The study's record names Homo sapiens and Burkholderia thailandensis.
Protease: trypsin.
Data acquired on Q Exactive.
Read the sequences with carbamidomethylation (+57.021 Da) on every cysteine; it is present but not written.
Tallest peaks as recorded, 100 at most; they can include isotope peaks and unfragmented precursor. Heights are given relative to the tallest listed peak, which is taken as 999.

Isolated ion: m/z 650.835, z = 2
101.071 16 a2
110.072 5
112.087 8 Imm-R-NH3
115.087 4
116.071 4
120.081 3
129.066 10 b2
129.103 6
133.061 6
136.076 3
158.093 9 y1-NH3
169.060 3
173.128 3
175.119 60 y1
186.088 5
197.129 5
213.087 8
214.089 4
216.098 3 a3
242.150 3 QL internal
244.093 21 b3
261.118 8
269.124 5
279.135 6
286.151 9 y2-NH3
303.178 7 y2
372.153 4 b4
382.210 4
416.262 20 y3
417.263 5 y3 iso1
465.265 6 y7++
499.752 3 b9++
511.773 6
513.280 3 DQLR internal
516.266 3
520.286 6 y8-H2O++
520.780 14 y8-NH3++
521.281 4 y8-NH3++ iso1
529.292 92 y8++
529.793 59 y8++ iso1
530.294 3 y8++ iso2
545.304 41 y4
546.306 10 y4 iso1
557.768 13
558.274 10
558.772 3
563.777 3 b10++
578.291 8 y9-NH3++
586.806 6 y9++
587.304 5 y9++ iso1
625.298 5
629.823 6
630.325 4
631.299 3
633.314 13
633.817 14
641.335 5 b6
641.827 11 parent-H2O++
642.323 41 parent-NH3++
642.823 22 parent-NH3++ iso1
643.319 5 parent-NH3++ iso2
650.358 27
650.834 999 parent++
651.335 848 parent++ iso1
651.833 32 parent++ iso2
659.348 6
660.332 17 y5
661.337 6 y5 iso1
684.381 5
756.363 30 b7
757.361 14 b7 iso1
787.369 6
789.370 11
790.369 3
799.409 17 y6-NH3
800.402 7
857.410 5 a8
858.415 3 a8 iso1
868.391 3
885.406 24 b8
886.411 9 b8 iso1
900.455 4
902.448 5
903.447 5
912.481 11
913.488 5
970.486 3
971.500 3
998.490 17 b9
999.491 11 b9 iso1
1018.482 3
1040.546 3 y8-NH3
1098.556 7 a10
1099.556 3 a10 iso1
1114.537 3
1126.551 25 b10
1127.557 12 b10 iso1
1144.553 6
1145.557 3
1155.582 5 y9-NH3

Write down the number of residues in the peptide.
It contains 11 residues.

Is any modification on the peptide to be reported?
No.

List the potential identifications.
  GADQLRDELQR (0.99)

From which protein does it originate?
Transcription elongation factor GreA (greA, A0AAW9D4C5, Burkholderia thailandensis), residues 10 to 20.

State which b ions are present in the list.
b2, b3, b4, b6, b7, b8, b9 and b10.

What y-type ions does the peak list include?
y1, y2, y3, y4, y5, y7, y8 and y9.